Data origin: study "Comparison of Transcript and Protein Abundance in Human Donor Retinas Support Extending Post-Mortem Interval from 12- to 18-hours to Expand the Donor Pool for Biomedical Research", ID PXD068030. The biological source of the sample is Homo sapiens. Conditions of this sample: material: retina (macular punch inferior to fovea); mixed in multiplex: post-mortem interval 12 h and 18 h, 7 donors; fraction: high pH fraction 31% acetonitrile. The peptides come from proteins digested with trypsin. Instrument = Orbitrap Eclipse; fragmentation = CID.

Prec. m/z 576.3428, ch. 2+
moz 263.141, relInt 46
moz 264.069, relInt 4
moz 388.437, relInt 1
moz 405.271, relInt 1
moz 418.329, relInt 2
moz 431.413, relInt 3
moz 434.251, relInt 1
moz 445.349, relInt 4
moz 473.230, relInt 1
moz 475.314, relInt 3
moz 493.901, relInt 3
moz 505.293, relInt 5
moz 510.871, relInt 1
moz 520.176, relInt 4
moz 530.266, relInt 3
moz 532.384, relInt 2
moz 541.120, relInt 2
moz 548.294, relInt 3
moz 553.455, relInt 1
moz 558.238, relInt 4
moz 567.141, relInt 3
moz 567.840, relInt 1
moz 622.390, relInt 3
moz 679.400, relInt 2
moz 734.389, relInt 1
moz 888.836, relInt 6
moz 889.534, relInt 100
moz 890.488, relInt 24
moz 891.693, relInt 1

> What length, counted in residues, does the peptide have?
Residues: 8.

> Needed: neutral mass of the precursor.
Subtract 1.00728 from the m/z and multiply the result by 2: 1150.671 Da.

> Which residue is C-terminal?
Phenylalanine (F).

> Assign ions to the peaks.
  889.534 b6
  263.141 y2
  622.390 b3
  475.314 b2
  679.400 b4
  734.389 y7
  567.840 p-NH3 2+

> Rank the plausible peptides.
(tmtpro)-IGFGPIPF (almost certain, 98%)

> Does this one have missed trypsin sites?
No missed sites.